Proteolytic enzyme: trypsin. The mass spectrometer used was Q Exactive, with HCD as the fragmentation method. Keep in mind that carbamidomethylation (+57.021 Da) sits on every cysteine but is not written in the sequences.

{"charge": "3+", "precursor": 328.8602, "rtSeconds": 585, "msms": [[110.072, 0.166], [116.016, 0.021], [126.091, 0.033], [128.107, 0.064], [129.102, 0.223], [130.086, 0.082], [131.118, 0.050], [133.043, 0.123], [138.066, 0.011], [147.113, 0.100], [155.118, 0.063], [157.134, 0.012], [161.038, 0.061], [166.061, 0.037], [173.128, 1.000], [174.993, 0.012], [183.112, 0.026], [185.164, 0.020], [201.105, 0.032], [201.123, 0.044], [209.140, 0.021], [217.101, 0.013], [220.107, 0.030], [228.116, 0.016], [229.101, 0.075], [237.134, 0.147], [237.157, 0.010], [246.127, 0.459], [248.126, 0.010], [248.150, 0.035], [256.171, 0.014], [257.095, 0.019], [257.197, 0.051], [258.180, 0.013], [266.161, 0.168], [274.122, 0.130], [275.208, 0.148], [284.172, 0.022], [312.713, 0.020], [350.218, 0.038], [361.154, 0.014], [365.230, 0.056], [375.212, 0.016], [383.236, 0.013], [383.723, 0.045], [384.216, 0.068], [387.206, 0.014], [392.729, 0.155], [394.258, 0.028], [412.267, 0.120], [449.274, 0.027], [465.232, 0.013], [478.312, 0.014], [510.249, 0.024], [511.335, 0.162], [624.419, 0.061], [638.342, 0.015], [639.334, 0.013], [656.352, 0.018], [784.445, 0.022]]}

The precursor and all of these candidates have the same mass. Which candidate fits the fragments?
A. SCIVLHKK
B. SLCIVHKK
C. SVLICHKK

It is B, SLCIVHKK. Compare the matched b and y ions: 7 for A, 12 for B and 4 for C.

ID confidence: high
What each peak is: y1 147.113, y2 275.208, y3 412.267, y4 511.335, y4^2 256.171, y5 624.419, y5^2 312.713, y6 784.445, y6^2 392.729, y7^2 449.274, b2 201.123, b3 361.154, y1-18 129.102, y1-17 130.086, y2-18 257.197, y2-17 258.180, y3-18 394.258, y6-17^2 384.216, b2-18 183.112, a2 173.128, internal VH-28 209.140, internal VH 237.134, internal LC-28 246.127, internal HK 266.161, internal LC 274.122, internal IVH 350.218, internal VHK 365.230, internal LCI 387.206, internal IVHK 478.312, internal CIVH 510.249, immonium H 110.072, immonium C(cam) 133.043